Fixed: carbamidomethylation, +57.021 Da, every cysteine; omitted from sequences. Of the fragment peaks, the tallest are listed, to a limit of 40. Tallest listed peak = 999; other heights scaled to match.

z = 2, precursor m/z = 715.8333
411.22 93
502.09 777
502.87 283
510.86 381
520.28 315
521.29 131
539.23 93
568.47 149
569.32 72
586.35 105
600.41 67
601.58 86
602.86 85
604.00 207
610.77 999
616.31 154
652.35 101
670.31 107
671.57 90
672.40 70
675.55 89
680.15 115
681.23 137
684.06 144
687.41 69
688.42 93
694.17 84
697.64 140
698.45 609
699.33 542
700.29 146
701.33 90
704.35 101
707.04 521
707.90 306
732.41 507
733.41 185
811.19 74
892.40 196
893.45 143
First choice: [Gln->pyro-Glu]-QIADQCPDSASKK, 99%
Chemical formula: C58H95N17O23S
Calculated monoisotopic mass: 1429.6507 Da
Precursor error: +0.9 ppm
Order taken from the database: Q1-I2, P7-D8, S9-K13
Interpreted peaks: 520.28 [y5], 732.41 [y7], 892.40 [y8], 510.86 [y9^2], 568.47 [y10^2], 604.00 [y11^2], 411.22 [b4], 539.23 [b5], 681.23 [b6-H2O], 707.04 [prec-H2O^2], 733.41 [y7 isotope], 893.45 [y8 isotope]

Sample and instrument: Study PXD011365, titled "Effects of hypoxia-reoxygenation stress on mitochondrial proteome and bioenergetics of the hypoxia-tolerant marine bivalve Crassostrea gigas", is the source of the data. Sample source (organism): Magallana gigas. Conditions of this sample: material: gill mitochondria; extract: phosphoprotein-enriched mitochondrial proteins. For digestion, trypsin was used. Peptides were fragmented with CID. Fragments were measured at unit resolution, so match them within 0.5 m/z.